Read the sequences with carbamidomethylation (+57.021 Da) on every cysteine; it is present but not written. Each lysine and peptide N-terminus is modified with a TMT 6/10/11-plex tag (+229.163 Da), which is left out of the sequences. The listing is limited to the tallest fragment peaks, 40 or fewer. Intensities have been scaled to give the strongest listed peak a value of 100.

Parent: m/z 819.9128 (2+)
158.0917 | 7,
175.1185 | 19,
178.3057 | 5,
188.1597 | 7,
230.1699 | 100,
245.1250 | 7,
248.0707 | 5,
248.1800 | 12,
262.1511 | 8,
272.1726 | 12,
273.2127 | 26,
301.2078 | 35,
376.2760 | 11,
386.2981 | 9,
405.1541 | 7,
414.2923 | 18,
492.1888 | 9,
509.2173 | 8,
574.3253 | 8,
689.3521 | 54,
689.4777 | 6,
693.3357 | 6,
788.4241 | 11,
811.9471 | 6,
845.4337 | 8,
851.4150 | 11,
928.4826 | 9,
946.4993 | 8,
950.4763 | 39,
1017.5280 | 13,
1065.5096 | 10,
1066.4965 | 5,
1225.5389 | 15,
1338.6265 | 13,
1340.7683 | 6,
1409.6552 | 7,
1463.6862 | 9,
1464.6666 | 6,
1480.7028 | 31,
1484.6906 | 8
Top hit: ALCDVGTAISCSR - 99%
Mods: only the fixed ones | Molecular formula: C63[13C]4H116N19[15N]O23S2 | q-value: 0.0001 | Observed mass: 1637.811 Da | Residues whose order the peaks leave open: S10-C11
Assigned peaks: y1-NH3+ 158.0917, y1+ 175.1185, whole tag 230.1699, y2-NH3+ 245.1250, internal SC 248.0707, y2+ 262.1511, a1+ 273.2127, b1+ 301.2078, a2+ 386.2981, y3-NH3+ 405.1541, b2+ 414.2923, y4-NH3+ 492.1888, y4+ 509.2173, b3+ 574.3253, b4+ 689.3521, y6+ 693.3357, b5+ 788.4241, b6+ 845.4337, y8+ 851.4150, b7-H2O+ 928.4826, b7+ 946.4993, y9+ 950.4763, b8+ 1017.5280, y10+ 1065.5096, y11+ 1225.5389, y12+ 1338.6265

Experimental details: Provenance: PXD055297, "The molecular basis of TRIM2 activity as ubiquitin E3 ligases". Organisms in this study: Homo sapiens and Mus musculus. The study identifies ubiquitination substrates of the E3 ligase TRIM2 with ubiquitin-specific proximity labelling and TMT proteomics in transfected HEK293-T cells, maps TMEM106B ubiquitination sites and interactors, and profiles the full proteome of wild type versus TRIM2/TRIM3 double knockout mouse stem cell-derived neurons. Lysis, reduction/alkylation, SP3 trypsin digestion, TMT isobaric labelling, pooling, offline high pH reversed-phase fractionation; nanoLC C18 with DDA on Orbitrap Fusion Lumos, positive mode. Recorded for this sample: method: TMT isobaric labelling, high pH reversed-phase fractionation, nanoLC-MS/MS DDA; fraction: fraction 11. Peptides were generated by digestion with trypsin. Spectra were acquired by HCD fragmentation.